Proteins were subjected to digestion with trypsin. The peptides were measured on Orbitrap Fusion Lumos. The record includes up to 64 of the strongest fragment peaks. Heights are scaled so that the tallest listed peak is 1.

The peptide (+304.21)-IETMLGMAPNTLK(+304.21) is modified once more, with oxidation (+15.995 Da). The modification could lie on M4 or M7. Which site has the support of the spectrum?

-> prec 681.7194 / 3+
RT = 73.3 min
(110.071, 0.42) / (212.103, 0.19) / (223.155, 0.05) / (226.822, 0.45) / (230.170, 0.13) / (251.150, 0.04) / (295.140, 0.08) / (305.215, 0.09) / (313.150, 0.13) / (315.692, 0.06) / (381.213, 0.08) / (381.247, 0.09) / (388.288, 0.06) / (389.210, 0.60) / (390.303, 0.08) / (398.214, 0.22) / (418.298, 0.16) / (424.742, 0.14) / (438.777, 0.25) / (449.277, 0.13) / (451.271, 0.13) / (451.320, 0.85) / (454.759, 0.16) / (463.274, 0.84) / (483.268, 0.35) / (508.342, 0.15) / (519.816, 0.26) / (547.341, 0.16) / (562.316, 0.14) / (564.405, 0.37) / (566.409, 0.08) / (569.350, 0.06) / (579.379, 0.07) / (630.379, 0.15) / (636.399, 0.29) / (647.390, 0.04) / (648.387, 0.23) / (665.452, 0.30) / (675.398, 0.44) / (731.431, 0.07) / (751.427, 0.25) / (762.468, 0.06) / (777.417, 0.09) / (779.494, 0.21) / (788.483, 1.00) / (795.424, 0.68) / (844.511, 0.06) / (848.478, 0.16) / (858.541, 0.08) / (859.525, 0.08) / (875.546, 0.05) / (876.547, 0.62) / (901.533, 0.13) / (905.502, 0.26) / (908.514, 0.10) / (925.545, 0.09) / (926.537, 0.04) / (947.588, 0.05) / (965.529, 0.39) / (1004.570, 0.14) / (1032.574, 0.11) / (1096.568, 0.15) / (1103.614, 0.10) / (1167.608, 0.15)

(+304.21)-IETM(+15.99)LGMAPNTLK(+304.21), with M4 as the site. The ions b4 at 795.424, b5 at 908.514 and b6 at 965.529 fit M4 and not M7.

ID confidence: confident
Peak annotations: internal PNT-H2O = 295.140 | whole tag = 305.215 | internal PNT = 313.150 | y4-H2O^2 = 381.247 | a1 = 390.303 | b1 = 418.298 | y5^2 = 438.777 | y1 = 451.320 | b2 = 547.341 | y2 = 564.405 | b3-H2O = 630.379 | b3 = 648.387 | y3 = 665.452 | b4-CH4SO = 731.431 | y4-NH3 = 762.468 | b4-H2O = 777.417 | y4 = 779.494 | b4 = 795.424 | b5-CH4SO = 844.511 | y5-H2O = 858.541 | y5-NH3 = 859.525 | y5 = 876.547 | b6-CH4SO = 901.533 | b5 = 908.514 | y6 = 947.588 | b6 = 965.529 | b7-CH4SO = 1032.574 | b7 = 1096.568 | b8-CH4SO = 1103.614 | b8 = 1167.608